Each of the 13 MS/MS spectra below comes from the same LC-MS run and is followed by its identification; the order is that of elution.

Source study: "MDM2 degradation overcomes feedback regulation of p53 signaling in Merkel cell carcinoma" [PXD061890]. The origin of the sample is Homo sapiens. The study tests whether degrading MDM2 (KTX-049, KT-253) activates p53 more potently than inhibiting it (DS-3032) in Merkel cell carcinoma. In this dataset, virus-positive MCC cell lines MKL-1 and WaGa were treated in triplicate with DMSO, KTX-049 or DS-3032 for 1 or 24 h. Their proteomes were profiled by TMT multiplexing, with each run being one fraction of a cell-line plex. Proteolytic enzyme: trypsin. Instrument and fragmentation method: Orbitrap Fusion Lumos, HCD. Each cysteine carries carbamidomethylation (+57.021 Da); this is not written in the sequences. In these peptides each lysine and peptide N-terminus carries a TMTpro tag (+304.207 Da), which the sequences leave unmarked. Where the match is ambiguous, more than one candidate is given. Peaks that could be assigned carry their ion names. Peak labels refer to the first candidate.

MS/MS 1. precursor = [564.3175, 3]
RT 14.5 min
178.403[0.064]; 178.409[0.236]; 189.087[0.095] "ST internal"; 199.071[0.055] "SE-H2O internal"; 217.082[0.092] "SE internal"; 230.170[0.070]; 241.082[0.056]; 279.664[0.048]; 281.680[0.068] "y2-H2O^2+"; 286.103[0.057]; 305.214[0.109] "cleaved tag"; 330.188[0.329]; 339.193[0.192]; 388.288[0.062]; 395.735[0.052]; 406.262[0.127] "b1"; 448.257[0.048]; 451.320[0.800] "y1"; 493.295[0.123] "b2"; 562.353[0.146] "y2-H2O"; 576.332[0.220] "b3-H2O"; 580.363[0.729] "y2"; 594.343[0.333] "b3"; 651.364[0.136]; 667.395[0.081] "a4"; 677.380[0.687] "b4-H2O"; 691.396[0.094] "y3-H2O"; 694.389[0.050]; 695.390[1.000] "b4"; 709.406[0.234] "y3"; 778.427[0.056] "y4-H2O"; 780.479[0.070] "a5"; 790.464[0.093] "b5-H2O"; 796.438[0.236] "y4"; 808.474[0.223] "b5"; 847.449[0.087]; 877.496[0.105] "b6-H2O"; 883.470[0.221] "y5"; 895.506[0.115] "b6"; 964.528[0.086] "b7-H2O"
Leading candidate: TSTTLSSEEK
Match confidence: 99%
Error: +1.5 ppm; Intensity explained: 81%

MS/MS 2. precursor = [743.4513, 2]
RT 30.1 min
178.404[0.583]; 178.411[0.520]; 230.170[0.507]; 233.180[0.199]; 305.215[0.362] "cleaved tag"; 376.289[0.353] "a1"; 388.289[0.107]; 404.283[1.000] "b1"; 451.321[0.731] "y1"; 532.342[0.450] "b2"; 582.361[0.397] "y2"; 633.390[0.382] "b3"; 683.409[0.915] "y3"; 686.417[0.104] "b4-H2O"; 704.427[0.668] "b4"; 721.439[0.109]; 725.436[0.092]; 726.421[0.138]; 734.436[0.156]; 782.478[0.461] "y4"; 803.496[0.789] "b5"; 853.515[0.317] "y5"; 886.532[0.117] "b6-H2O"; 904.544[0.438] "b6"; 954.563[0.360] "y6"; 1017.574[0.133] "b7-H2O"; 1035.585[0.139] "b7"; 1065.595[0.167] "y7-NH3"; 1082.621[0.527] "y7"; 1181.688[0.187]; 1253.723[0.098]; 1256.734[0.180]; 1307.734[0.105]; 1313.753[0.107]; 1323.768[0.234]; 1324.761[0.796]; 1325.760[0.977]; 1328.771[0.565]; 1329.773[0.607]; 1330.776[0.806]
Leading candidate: VQTAVTMK
Match confidence: 99%
Error: -0.1 ppm; Intensity explained: 55%

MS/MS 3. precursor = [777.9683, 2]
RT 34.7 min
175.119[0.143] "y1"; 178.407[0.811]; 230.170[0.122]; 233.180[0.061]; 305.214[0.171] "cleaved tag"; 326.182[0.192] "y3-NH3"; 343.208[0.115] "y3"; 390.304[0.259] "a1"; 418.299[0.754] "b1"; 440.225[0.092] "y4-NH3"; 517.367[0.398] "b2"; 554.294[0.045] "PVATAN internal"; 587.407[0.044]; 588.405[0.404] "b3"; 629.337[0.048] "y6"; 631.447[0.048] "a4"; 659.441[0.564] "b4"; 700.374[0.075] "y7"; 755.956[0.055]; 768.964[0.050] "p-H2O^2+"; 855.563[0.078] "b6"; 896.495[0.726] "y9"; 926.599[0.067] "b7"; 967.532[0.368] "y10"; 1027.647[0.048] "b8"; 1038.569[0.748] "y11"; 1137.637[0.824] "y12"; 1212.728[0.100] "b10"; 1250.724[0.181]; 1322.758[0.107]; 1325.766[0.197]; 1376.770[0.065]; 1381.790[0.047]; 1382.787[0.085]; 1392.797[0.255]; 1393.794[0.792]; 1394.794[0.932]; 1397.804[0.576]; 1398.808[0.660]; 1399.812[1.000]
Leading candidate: LVAAPVATANPAR
Match confidence: 99%
Error: +0.4 ppm; Intensity explained: 51%

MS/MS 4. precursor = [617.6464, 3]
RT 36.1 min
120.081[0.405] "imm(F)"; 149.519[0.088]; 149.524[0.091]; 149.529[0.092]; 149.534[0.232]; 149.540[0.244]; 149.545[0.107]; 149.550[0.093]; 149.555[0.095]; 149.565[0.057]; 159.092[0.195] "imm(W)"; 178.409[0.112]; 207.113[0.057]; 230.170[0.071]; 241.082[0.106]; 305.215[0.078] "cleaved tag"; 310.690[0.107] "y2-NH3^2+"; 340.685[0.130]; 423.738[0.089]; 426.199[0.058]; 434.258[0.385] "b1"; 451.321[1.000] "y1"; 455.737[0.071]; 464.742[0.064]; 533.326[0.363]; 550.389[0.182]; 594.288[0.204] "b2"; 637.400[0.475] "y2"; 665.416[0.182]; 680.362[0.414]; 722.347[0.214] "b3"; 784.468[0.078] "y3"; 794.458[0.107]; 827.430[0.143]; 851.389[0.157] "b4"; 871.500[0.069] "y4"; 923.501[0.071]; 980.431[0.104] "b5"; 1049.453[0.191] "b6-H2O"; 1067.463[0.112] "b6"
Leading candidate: ECQEESFWK
Match confidence: 99%
Error: +0.4 ppm; Intensity explained: 53%

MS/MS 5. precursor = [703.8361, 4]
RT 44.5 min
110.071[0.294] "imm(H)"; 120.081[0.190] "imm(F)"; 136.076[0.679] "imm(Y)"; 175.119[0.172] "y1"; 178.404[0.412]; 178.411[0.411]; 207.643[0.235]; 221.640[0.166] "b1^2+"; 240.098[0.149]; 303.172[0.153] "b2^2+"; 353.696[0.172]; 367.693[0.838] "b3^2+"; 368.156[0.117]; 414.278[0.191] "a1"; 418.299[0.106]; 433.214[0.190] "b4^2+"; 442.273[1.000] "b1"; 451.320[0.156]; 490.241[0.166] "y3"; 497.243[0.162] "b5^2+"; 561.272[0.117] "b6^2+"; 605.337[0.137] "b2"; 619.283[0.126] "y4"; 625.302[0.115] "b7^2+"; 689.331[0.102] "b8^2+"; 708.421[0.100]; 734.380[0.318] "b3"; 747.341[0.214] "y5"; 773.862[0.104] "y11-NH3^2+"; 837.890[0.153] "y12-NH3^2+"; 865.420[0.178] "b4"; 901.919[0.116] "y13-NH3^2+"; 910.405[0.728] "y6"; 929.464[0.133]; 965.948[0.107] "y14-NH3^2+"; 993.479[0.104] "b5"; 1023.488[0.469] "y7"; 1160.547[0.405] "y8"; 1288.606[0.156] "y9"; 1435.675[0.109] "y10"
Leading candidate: HYEMQQQQFQHLYQEWER
Match confidence: 99%
Error: +0.2 ppm; Intensity explained: 80%

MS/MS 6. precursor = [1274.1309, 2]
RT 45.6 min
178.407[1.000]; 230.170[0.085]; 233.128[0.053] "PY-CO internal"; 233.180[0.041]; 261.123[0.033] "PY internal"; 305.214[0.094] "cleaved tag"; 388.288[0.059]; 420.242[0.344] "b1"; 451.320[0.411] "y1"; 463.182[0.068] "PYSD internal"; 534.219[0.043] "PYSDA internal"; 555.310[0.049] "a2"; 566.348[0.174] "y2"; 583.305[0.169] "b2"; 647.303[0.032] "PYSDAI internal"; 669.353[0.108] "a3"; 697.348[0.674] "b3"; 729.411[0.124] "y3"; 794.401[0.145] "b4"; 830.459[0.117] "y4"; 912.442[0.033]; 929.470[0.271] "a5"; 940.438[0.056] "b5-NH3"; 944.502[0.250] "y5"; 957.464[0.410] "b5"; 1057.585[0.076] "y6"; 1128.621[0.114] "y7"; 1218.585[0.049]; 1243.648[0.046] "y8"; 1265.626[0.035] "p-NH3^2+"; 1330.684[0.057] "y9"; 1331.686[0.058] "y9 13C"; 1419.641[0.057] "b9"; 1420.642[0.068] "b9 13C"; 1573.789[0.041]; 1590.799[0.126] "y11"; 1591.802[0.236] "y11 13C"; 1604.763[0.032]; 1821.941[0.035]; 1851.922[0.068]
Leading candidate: DYNPYPYSDAINTYDK
Match confidence: 99%
Error: +0.4 ppm; Intensity explained: 76%

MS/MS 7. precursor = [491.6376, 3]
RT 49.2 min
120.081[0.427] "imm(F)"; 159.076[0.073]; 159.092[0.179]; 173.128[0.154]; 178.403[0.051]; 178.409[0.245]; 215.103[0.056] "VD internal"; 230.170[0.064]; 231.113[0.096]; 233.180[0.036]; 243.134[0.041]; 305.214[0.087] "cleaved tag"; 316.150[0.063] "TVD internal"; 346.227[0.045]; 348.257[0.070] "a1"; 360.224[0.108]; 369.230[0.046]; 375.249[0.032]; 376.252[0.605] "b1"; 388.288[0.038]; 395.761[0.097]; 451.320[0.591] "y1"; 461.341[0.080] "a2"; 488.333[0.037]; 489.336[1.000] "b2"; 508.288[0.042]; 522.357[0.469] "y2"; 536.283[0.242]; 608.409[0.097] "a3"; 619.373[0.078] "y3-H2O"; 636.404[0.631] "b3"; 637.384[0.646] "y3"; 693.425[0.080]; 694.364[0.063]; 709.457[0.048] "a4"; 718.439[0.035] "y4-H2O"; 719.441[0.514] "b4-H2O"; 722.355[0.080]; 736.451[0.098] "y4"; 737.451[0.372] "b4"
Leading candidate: AIFTVDAK
Match confidence: 99%
Error: +1.0 ppm; Intensity explained: 76%

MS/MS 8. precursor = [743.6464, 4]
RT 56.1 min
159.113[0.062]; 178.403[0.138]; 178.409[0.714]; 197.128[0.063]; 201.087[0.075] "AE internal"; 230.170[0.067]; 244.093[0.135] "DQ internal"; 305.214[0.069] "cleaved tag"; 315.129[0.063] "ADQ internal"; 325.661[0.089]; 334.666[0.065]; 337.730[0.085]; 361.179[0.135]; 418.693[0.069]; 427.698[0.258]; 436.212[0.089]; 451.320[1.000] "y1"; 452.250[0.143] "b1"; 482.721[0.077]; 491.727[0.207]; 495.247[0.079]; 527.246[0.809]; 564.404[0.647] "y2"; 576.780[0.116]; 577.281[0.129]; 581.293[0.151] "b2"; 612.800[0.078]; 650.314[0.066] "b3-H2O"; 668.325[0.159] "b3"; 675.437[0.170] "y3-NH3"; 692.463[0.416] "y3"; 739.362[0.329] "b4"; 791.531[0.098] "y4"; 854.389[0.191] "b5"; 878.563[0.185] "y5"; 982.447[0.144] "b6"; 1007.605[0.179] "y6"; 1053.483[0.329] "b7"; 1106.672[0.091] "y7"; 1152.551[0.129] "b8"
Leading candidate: M(+15.99)ESADQAVAELNGTQVESVQLK
Match confidence: 99%
Error: +3.4 ppm; Intensity explained: 59%

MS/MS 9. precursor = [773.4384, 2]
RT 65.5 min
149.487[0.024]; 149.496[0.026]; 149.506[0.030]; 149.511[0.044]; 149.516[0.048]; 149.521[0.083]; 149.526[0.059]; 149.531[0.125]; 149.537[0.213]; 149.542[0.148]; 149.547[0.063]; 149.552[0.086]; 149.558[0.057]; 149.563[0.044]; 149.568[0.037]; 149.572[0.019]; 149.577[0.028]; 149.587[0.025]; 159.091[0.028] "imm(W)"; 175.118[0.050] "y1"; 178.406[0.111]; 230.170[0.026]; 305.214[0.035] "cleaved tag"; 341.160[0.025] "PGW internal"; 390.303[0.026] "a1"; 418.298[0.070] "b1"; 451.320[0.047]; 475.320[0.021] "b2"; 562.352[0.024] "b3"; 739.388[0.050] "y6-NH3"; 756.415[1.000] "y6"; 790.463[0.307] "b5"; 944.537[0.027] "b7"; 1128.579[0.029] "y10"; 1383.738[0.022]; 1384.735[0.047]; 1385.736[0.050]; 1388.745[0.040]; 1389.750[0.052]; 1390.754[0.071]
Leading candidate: LGSLDPGWLQR
Match confidence: 99%
Error: -0.9 ppm; Intensity explained: 51%

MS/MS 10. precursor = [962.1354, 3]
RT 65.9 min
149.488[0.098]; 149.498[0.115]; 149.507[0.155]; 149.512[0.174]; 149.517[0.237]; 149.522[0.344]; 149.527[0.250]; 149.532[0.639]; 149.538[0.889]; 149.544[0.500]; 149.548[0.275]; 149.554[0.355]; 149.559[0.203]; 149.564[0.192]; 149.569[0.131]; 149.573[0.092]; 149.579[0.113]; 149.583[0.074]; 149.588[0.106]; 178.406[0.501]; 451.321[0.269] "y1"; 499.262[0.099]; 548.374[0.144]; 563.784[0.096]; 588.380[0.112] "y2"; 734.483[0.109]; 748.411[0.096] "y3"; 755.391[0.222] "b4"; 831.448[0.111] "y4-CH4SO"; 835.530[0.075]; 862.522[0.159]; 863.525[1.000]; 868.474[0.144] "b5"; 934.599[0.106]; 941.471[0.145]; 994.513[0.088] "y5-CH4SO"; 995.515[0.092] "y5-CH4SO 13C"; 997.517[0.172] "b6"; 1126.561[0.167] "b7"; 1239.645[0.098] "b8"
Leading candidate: SFTDLEELDETELYM(+15.99)CHK
Match confidence: 90%
Error: +1.4 ppm; Intensity explained: 18%

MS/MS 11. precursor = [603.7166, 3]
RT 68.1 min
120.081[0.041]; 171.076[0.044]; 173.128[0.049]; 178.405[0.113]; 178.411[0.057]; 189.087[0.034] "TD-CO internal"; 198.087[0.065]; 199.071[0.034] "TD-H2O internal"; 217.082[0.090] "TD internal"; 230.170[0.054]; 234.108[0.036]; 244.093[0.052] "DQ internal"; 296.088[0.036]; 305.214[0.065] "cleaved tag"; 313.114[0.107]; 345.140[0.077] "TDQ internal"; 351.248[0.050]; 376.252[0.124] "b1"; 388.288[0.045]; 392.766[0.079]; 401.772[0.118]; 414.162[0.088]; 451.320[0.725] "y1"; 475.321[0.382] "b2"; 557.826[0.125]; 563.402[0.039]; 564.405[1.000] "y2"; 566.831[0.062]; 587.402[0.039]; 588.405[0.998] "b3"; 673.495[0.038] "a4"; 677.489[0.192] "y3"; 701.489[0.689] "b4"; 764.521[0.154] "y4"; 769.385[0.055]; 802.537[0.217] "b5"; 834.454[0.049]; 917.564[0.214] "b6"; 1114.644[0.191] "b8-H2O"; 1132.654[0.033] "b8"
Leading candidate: AVLITDQSILK
Match confidence: 99%
Error: +0.6 ppm; Intensity explained: 80%

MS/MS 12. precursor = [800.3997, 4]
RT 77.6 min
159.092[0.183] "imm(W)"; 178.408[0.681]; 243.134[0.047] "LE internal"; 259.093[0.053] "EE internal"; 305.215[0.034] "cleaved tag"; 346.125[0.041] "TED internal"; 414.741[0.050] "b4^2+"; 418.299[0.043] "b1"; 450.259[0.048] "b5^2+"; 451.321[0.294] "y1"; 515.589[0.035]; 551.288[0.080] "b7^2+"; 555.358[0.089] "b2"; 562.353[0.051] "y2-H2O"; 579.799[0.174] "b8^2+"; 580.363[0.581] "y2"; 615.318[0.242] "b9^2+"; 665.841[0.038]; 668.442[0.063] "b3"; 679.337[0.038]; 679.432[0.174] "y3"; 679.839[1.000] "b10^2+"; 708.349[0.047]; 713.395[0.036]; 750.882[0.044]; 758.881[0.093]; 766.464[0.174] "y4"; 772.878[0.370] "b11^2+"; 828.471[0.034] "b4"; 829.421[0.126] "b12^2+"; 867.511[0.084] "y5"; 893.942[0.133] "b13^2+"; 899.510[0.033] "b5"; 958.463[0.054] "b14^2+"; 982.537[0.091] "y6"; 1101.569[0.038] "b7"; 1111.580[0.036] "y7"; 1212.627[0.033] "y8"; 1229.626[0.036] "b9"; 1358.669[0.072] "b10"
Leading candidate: LHICASDGAEWLEEATEDTSVEK
Match confidence: 99%
Error: +0.4 ppm; Intensity explained: 82%

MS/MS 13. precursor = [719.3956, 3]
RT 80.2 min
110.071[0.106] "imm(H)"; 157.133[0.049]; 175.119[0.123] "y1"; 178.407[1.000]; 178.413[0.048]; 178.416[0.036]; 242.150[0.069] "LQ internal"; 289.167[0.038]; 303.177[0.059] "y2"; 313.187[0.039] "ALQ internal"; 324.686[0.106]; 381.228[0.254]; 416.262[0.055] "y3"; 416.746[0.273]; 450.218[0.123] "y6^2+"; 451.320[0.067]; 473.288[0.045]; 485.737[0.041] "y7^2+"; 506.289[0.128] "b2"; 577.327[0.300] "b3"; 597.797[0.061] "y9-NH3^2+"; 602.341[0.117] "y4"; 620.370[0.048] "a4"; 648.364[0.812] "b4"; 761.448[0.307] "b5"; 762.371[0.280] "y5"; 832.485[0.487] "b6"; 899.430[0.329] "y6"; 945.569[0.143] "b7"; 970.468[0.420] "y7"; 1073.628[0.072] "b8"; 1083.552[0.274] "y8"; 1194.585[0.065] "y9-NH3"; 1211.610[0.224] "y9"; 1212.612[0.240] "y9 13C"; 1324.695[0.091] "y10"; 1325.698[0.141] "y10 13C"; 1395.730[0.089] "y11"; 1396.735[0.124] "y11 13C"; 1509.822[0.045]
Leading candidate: SNAALALQLAHCWLQR
Match confidence: 99%
Error: +0.2 ppm; Intensity explained: 73%